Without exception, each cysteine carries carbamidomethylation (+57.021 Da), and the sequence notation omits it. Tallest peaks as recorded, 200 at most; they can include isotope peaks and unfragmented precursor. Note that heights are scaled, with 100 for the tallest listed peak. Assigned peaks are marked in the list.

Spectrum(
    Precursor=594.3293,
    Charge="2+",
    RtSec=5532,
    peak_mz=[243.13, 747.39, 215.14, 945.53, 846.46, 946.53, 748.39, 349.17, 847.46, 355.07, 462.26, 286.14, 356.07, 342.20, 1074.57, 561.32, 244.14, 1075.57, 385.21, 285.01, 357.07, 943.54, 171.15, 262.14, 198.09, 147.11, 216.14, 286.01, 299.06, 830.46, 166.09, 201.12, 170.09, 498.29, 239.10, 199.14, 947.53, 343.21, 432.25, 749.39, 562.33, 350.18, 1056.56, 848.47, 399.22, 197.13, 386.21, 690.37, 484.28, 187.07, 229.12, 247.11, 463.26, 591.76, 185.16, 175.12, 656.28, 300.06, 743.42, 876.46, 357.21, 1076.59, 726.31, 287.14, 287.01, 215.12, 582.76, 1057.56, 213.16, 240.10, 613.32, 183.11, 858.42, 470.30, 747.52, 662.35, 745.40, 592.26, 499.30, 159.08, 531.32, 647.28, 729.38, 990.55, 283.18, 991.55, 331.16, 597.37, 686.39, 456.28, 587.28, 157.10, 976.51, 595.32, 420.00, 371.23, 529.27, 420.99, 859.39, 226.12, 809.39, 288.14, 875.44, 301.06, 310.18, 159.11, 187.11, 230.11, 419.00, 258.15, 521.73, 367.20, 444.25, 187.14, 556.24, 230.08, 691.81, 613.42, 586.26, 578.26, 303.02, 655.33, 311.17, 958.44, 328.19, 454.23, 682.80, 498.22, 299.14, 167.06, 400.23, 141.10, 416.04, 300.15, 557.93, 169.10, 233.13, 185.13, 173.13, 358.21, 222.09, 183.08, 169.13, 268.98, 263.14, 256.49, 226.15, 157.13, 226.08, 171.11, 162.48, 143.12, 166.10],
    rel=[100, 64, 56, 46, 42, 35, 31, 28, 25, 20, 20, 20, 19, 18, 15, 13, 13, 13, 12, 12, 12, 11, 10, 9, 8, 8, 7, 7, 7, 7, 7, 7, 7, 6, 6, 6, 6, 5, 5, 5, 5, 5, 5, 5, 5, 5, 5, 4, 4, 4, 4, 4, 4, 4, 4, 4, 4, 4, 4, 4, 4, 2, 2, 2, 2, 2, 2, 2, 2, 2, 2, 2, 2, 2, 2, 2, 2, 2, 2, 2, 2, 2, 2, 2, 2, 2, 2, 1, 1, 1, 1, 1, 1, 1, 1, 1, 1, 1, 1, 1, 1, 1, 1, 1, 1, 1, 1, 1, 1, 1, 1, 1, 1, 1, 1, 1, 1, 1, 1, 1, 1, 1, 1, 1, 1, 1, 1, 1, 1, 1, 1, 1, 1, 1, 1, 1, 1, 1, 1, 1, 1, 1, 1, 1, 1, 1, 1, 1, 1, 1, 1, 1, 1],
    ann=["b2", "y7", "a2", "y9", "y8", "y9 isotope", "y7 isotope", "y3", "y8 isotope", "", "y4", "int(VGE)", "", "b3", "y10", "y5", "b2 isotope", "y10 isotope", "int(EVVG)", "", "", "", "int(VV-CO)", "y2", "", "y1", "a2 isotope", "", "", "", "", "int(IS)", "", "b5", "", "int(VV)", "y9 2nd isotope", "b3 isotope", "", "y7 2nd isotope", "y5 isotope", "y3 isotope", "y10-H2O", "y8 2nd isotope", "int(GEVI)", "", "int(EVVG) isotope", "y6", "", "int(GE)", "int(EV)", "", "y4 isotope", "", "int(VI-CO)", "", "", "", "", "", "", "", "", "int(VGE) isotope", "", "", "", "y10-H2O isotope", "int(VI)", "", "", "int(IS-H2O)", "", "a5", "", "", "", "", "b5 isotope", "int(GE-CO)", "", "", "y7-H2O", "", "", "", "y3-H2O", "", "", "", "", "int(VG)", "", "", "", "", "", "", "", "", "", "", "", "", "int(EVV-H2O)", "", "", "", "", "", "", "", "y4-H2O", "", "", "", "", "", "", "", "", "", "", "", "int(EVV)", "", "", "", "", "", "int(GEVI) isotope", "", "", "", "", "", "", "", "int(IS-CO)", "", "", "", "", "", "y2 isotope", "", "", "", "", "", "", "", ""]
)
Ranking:
1) IEVVGEVISDK: 0.99
PTMs: none; Intensity explained: 72%; Bond coverage: 10 of 10; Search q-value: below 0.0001; Protein match: Small ribosomal subunit protein uS17 (rpsQ, Q6MJ23); Residues: 11-21; Organism: Bdellovibrio bacteriovorus; Stretches of unproven order: none

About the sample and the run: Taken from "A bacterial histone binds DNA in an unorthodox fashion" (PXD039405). Sample details: organism: Bdellovibrio bacteriovorus; material: cells; extract: whole cell extract; method: Q Exactive, HCD, 120 min gradient. Protease used: trypsin. Fragmented by HCD.